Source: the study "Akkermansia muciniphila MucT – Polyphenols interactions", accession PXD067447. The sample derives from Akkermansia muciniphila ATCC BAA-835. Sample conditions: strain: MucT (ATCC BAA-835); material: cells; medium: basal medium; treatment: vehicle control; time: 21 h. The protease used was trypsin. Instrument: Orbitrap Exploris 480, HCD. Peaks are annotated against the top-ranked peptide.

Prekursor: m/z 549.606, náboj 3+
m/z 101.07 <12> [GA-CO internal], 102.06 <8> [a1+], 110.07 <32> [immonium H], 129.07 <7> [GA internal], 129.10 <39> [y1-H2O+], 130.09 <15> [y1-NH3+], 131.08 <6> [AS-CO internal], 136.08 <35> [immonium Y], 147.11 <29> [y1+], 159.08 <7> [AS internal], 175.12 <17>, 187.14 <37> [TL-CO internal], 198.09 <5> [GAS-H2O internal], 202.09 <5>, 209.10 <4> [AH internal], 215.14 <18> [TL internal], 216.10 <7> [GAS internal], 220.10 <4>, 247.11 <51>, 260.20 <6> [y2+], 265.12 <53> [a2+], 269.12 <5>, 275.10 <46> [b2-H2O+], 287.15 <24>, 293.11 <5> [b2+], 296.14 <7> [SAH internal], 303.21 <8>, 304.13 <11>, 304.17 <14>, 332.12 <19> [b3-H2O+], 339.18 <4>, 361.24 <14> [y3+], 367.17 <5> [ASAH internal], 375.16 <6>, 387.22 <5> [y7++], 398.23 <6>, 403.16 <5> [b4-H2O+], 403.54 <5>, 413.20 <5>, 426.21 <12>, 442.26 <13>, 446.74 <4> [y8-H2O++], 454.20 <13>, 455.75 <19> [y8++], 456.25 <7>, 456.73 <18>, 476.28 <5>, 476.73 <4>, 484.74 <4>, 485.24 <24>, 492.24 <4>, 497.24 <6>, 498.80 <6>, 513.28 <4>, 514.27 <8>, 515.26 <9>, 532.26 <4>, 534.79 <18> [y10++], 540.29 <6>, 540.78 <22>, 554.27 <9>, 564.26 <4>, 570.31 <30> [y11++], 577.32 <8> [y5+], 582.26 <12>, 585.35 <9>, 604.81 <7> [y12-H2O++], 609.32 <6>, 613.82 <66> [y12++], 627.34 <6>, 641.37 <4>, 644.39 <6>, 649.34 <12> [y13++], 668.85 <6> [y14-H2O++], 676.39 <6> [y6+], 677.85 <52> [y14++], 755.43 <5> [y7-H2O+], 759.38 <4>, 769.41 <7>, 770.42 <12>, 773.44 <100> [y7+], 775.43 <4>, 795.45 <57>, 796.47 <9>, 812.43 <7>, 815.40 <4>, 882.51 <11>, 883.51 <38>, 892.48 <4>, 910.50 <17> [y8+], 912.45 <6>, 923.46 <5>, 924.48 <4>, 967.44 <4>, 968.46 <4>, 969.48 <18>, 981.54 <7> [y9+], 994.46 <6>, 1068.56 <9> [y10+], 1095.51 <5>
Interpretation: EYGASASAHPVTDTLK [high, 99%]
Explained intensity: 57%
Backbone bonds with an ion: 13 of 15
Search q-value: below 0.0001
Source protein: 2-C-methyl-D-erythritol 4-phosphate cytidylyltransferase (Amuc_0068, B2ULC4)
Measured neutral mass: 1645.796 Da
Order not shown by the fragments: E1-Y2, T12-D13